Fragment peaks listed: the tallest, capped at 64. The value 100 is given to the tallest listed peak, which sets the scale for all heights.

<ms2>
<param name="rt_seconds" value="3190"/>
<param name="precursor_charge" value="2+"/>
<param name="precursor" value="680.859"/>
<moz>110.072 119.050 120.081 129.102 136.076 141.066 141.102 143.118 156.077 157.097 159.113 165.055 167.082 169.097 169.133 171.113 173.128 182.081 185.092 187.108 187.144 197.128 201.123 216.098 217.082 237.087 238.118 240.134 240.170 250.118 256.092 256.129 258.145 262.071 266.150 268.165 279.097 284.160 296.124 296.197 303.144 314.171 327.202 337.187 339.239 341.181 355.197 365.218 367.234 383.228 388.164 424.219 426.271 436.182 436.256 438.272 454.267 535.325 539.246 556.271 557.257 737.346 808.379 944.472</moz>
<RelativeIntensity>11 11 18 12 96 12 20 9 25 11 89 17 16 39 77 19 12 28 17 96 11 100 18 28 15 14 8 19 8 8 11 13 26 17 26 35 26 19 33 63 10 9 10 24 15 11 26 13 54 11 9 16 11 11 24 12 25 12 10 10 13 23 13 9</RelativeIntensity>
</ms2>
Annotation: 182.081: y1 | 296.124: y2 | 737.346: y7 | 808.379: y8 | 187.108: b2 | 258.145: b3 | 355.197: b4 | 454.267: b5 | 279.097: y2-NH3 | 436.182: y4-H2O | 169.097: b2-H2O | 240.134: b3-H2O | 337.187: b4-H2O | 436.256: b5-H2O | 535.325: b6-H2O | 159.113: a2 | 327.202: a4 | 426.271: a5 | 129.102: int VG-CO | 143.118: int VA-CO | 157.097: int VG | 167.082: int PS-H2O | 169.133: int PV-CO | 171.113: int VA | 185.092: int PS | 197.128: int PV | 216.098: int TN | 238.118: int APS-H2O | 256.129: int APS | 266.150: int PSV-H2O | 268.165: int VAP | 284.160: int PSV | 296.197: int PVV | 341.181: int PSVG | 367.234: int VAPV | 556.271: int PSVGTN | 136.076: immonium Y
Putative IDs: {"SVAPVVAPSVGTNY": "firm, 99%"}
PTMs: none | Explained intensity: 77% | Backbone bonds with an ion: 8 of 13 | Termini: one end was not made by the enzyme | Residues the ladder does not order: S1-V2, P8-T12

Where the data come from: The sample derives from Synechococcus elongatus PCC 7942 = FACHB-805. Sample details: strain: PCC 7942; material: isolated thylakoid membranes; genotype: wild type; medium: BG11; treatment: growth light (40 µmol photons m-2 s-1); time: 14 days. Cleaved with trypsin. Mass spectrometer: Q Exactive.